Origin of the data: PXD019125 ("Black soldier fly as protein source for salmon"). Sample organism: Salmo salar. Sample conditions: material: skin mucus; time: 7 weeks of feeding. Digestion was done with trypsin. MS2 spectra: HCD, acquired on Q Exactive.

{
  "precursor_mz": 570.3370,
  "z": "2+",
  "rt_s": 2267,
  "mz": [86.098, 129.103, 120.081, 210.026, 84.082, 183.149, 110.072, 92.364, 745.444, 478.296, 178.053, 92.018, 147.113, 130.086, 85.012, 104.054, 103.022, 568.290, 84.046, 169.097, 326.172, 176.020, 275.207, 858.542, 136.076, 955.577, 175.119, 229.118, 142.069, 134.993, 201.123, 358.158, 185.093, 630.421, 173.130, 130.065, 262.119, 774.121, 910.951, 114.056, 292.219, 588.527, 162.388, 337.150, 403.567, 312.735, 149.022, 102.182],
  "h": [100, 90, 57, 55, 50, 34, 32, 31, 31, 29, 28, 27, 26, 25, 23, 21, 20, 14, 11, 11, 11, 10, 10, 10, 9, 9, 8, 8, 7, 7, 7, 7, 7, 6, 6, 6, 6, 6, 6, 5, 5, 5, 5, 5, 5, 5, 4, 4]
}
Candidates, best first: {"[Acetyl]-AAPIDLELKK": "99%"}
Modified residues: acetylation on the N-terminus; Formula: C52H90N12O16; Matched intensity: 46%; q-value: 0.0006; Observed mass: 1138.659 Da; Order not shown by the fragments: L6-L8
Identified fragments: 147.113 y_1, 275.207 y_2, 630.421 y_5, 745.444 y_6, 858.542 y_7, 955.577 y_8, 478.296 y_8^2, 114.056 b_1, 185.093 b_2, 129.103 y_1-18, 130.086 y_1-17, 326.172 internal-PID, 84.046 imm. E-18, 84.082 imm. K-17, 86.098 imm. L/I